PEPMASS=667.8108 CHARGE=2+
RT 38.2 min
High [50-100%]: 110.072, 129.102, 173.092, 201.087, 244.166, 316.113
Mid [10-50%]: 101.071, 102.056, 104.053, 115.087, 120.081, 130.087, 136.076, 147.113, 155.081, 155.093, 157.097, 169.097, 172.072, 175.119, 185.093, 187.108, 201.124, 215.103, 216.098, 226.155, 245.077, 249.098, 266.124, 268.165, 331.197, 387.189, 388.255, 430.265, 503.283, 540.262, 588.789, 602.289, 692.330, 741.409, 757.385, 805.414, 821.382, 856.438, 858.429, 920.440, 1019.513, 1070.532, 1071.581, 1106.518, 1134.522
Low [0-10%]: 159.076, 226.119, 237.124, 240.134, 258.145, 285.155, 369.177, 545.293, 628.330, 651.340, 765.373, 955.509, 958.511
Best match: AEDVDLM[+15.9949]DVSPK - almost certain, 99%
Formula: C55H91N13O23S; Monoisotopic mass: 1333.6071 Da; Explained intensity: 60%; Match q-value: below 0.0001; Organism: Myxococcus xanthus; Measured neutral mass: 1333.607 Da; Residues the ladder does not order: A1-E2
Annotated peaks:
y1	147.113
y2	244.166
y3	331.197
y4	430.265
y5	545.293
y6	692.330
y7	805.414
y8	920.440
y9	1019.513
b2	201.087
b3	316.113
y1-H2O	129.102
y1-NH3	130.087
y2-H2O	226.155
y6-CH4SO	628.330
y7-CH4SO	741.409
y8-CH4SO	856.438
y9-CH4SO	955.509
y10-CH4SO	1070.532
a2	173.092
internal SP-CO	157.097
internal VS-H2O	169.097
internal SP	185.093
internal VS	187.108
internal DV	215.103
internal ED	245.077
imm. E	102.056
imm. M	104.053

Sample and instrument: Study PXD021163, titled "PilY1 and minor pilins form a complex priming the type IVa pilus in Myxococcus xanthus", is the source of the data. The sample is from Myxococcus xanthus DK 1622. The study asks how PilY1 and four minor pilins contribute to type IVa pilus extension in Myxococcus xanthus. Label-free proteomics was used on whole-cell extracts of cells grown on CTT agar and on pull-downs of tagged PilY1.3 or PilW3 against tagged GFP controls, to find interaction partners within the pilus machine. The sample: strain: DK1622 derivative. Enzyme: trypsin. The instrument in this experiment was Q Exactive.